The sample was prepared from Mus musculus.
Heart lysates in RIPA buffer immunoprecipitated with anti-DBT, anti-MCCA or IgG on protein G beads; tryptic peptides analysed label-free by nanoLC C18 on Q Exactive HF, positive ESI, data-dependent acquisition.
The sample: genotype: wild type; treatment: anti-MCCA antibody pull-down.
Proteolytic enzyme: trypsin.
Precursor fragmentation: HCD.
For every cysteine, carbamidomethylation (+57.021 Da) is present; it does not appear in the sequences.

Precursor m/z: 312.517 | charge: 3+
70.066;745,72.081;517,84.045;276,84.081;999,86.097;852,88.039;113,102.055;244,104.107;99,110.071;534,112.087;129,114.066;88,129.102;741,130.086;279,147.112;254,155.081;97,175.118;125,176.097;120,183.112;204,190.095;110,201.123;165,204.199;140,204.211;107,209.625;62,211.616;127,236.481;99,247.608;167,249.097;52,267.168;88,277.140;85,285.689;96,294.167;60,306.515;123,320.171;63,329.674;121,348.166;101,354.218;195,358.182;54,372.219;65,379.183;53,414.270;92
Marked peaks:
m/z 147.112: y1 +K
m/z 414.270: y4 +PGL
m/z 285.689: y5^2 +R
m/z 354.218: y6^2 +H
m/z 236.481: y6^3
m/z 129.102: y1-H2O
m/z 130.086: y1-NH3
m/z 348.166: b3-H2O
m/z 329.674: b6-H2O^2
m/z 102.055: a1
m/z 201.123: a2
m/z 306.515: prec-H2O^3
m/z 155.081: PG internal
m/z 294.167: HR internal
m/z 70.066: immonium P
m/z 72.081: immonium V
m/z 84.045: immonium E-H2O
m/z 84.081: immonium K-NH3
m/z 86.097: immonium L/I
m/z 110.071: immonium H
m/z 112.087: immonium R-NH3
Call: EVHRPGLK (confidence 0.98)
Mods: none | Share of listed intensity explained: 78% | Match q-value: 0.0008 | Source protein: Large ribosomal subunit protein uL3-like (Rpl3l, E9PWZ3) | Position in protein: 59-66 | Protein's organism: Mus musculus | Order not shown by the fragments: E1-V2, P5-L7